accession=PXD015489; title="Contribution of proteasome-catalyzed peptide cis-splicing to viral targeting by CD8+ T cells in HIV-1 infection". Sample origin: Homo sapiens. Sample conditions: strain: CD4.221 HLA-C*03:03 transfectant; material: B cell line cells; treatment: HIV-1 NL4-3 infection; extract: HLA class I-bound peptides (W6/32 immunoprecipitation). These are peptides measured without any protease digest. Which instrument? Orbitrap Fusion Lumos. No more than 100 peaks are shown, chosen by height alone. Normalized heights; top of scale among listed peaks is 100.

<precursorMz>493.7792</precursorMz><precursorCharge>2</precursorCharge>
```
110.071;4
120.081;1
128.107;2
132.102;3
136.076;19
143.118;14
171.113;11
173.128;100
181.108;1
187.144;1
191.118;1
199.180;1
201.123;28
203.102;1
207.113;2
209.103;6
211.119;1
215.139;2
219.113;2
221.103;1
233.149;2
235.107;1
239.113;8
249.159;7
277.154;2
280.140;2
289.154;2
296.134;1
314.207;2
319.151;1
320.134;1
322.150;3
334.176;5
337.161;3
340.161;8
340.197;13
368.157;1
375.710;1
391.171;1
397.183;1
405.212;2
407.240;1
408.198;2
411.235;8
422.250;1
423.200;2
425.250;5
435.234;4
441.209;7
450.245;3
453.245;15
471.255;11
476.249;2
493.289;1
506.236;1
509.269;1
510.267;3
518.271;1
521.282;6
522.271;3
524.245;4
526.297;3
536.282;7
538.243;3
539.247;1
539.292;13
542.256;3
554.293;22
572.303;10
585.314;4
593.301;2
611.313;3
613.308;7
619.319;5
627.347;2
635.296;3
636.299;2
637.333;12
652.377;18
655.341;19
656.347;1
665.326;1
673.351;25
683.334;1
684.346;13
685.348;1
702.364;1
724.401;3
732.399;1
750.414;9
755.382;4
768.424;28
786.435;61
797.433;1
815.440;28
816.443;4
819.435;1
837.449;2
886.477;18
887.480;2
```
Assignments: 132.102 y1, 233.149 y2, 471.255 y4, 572.303 y5, 673.351 y6, 786.435 y7, 201.123 b2, 314.207 b3, 215.139 y2-H2O, 453.245 y4-H2O, 554.293 y5-H2O, 655.341 y6-H2O, 768.424 y7-H2O, 837.449 b8-H2O, 173.128 a2, 203.102 internal TT, 211.119 internal TH-CO, 221.103 internal TH-H2O, 239.113 internal TH, 322.150 internal TTH-H2O, 340.161 internal TTH, 441.209 internal TTHT, 110.071 immonium H, 656.347 y6-H2O isotope
Best candidate: SILTTHTTL 0.99
PTMs: none | Monoisotopic mass: 985.5444 Da | Mass error: -0.6 ppm | Explained intensity: 52% | Bonds covered: 6 of 8 | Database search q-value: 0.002 | Neutral mass: 985.544 Da | Order taken from the database: S1-I2, H6-T7